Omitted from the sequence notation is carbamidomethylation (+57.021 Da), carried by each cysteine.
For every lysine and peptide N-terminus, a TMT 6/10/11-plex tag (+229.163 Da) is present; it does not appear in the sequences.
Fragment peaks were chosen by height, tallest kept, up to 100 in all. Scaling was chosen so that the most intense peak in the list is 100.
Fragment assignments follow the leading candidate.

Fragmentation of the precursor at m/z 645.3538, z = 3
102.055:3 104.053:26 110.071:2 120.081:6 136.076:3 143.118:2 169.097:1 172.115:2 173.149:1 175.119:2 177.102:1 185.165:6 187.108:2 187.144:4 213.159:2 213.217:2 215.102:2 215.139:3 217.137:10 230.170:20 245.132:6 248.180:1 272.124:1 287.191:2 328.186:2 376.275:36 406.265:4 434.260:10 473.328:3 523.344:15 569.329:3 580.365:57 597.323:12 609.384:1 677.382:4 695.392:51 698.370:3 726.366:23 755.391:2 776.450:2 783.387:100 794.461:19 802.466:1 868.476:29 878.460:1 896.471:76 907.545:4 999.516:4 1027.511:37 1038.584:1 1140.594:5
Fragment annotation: b5 at 783.387; b6 at 896.471; y3 at 580.365; y4 at 695.392; b7 at 1027.511; y1 at 376.275; a6 at 868.476; immonium M at 104.053; b4 at 726.366; cleaved tag at 230.170; y5 at 794.461; y2 at 523.344; b3 at 597.323; internal-IM-CO at 217.137; b2 at 434.260; immonium F at 120.081; internal-LV-CO at 185.165; internal-IM at 245.132; b8 at 1140.594; y6 at 907.545; y4-H2O at 677.382; a2 at 406.265; a7 at 999.516; a3 at 569.329; a4 at 698.370; immonium E at 102.055; immonium Y at 136.076; y5-H2O at 776.450; internal-VD at 215.102; internal-LV at 213.159; b1 at 287.191; a5 at 755.391; internal-LVD at 328.186; internal-VD-CO at 187.108; y7 at 1038.584; internal-VDG at 272.124; b6-H2O at 878.460
ID: GFYEGIMLVDGFK 0.99
Formula: C86[13C]8H142N16[15N]2O23S
Theoretical neutral mass: 1933.0425 Da
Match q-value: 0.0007
Measured neutral mass: 1933.040 Da

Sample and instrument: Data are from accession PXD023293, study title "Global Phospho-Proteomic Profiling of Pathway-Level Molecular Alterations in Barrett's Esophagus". In terms of species, the sample is from Homo sapiens. Proteolysis: trypsin. Source instrument: Q Exactive HF-X. Fragment m/z values are singly charged equivalents where a charge could be assigned, and as recorded otherwise.